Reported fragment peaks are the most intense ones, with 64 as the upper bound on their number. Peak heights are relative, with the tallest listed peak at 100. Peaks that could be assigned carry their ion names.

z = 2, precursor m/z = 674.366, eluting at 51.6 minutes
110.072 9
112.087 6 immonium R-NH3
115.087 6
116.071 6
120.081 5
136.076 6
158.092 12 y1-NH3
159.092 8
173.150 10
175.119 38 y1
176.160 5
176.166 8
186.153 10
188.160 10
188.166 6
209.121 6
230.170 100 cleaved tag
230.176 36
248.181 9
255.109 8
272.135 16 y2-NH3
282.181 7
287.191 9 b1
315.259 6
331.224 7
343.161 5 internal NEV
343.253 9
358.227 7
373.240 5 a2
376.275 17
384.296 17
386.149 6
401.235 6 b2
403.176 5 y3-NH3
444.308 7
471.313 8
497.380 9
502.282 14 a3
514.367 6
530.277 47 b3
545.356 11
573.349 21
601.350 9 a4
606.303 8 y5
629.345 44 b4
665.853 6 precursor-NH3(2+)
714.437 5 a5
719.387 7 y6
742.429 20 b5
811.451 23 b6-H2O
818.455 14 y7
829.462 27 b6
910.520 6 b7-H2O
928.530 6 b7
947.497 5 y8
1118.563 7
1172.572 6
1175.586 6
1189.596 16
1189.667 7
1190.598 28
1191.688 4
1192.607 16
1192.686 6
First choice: (+229.16)-GNEVISVMNR
Assignment confidence: 0.99
Calculated mass: 1346.7179 Da
Bonds covered: 8 of 9
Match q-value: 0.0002

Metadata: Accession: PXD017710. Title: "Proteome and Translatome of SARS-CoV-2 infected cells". Sample origin: Homo sapiens. Sample details: run type: fraction series; material: cells; fraction: 4. Digestion of the proteins employed trypsin. The peptide ions were fragmented by HCD; the mass spectrometer was Q Exactive HF.